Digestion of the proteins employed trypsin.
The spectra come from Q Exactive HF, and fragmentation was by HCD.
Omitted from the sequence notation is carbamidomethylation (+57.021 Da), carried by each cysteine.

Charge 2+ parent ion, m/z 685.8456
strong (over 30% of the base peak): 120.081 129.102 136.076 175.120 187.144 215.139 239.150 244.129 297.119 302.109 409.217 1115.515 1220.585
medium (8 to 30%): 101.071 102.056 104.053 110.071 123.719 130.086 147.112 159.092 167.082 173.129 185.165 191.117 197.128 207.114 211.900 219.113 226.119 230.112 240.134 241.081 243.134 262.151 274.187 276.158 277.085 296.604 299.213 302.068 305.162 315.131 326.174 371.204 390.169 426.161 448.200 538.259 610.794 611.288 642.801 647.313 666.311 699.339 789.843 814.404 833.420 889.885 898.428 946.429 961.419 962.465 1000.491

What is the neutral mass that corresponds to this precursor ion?
Mass (neutral) 1369.677 Da, computed as (m/z − 1.00728) × 2.

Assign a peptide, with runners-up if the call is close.
VRDWYLESFR - 99%

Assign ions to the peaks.
175.120,y1+
409.217,y3+
538.259,y4+
326.174,y5++
814.404,y6+
1000.491,y7+
1115.515,y8+
371.204,b3+
833.420,b6+
962.465,b7+
305.162,y2-NH3+
239.150,b2-NH3+
102.056,imm. E
120.081,imm. F
136.076,imm. Y
159.092,imm. W

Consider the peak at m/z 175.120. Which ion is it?
At m/z 175.120 the ion is y1+, which denotes the last residue (R), charge 1+.

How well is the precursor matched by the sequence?
The m/z calculates to 685.8462, so the error is -0.9 ppm.